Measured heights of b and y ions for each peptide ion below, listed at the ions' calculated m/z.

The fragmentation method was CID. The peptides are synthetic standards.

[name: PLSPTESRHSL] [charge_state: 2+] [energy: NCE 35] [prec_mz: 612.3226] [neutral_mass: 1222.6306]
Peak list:
211.144;110 (b(2)),
219.134;10 (y(2)),
298.176;240 (b(3)),
356.193;30 (y(3)),
415.212;30 (y(7)++),
463.738;180 (y(8)++),
496.277;20 (b(5)),
503.259;100 (b(9)++),
507.254;999 (y(9)++),
512.294;40 (y(4)),
546.775;260 (b(10)++),
563.796;150 (y(10)++),
599.326;110 (y(5)),
625.319;30 (b(6)),
728.369;40 (y(6)),
829.416;40 (y(7)),
868.452;40 (b(8)),
926.469;529 (y(8)),
1005.511;20 (b(9)),
1013.501;320 (y(9)),
1126.585;20 (y(10))
END

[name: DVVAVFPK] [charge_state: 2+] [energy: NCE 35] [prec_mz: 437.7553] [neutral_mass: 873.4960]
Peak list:
147.113;10 (y(1)),
215.103;410 (b(2)),
244.166;30 (y(2)),
314.171;180 (b(3)),
330.708;90 (y(6)++),
385.208;90 (b(4)),
391.234;140 (y(3)),
484.277;120 (b(5)),
490.302;130 (y(4)),
561.340;390 (y(5)),
631.345;30 (b(6)),
660.408;999 (y(6))
END

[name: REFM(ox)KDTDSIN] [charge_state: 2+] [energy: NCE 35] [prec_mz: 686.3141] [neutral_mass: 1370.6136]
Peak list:
246.145;135 (y(2)),
286.151;189 (b(2)),
354.679;54 (b(5)++),
412.192;162 (b(6)++),
433.219;216 (b(3)),
462.716;81 (b(7)++),
470.208;27 (y(8)++),
520.229;837 (b(8)++),
543.742;54 (y(9)++),
549.251;54 (y(5)),
563.745;81 (b(9)++),
580.255;648 (b(4)),
608.264;189 (y(10)++),
620.287;999 (b(10)++),
664.278;378 (y(6)),
708.350;432 (b(5)),
792.373;81 (y(7)),
823.377;513 (b(6)),
924.424;189 (b(7)),
939.409;81 (y(8)),
1039.451;405 (b(8)),
1086.477;54 (y(9)),
1126.483;81 (b(9)),
1239.567;54 (b(10))
END

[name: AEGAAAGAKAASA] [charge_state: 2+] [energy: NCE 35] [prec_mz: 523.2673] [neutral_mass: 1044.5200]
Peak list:
177.087;150 (y(2)),
201.087;90 (b(2)),
248.124;30 (y(3)),
258.108;130 (b(3)),
319.161;40 (y(4)),
329.146;200 (b(4)),
359.198;20 (y(9)++),
400.183;300 (b(5)),
423.227;50 (y(11)++),
435.227;90 (b(11)++),
447.256;190 (y(5)),
471.220;569 (b(6)),
478.743;699 (b(12)++),
487.749;90 (y(12)++),
518.293;40 (y(6)),
528.241;20 (b(7)),
575.315;999 (y(7)),
599.278;180 (b(8)),
646.352;729 (y(8)),
717.389;509 (y(9)),
727.373;90 (b(9)),
788.426;40 (y(10)),
798.410;110 (b(10)),
845.448;280 (y(11)),
869.448;629 (b(11)),
956.480;30 (b(12))
END

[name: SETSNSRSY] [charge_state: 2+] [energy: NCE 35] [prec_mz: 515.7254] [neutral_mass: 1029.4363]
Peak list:
182.081;160 (y(1)),
217.082;480 (b(2)),
256.627;13 (y(4)++),
269.113;360 (y(2)),
318.130;213 (b(3)),
357.164;13 (y(6)++),
407.688;386 (y(7)++),
425.214;440 (y(3)),
512.246;27 (y(4)),
606.237;40 (b(6)),
626.289;213 (y(5)),
713.321;280 (y(6)),
762.338;293 (b(7)),
814.369;999 (y(7)),
849.370;213 (b(8))
END

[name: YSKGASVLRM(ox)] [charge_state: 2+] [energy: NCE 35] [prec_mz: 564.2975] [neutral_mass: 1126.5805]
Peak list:
251.103;30 (b(2)),
322.154;50 (y(2)),
346.692;90 (y(6)++),
379.198;80 (b(3)),
435.238;140 (y(3)),
436.219;100 (b(4)),
439.250;929 (y(8)++),
481.775;220 (b(9)++),
482.766;320 (y(9)++),
507.256;160 (b(5)),
534.307;170 (y(4)),
594.288;40 (b(6)),
621.339;300 (y(5)),
692.376;180 (y(6)),
693.357;130 (b(7)),
749.397;999 (y(7)),
806.441;40 (b(8)),
877.492;80 (y(8)),
962.542;40 (b(9)),
964.524;10 (y(9))
END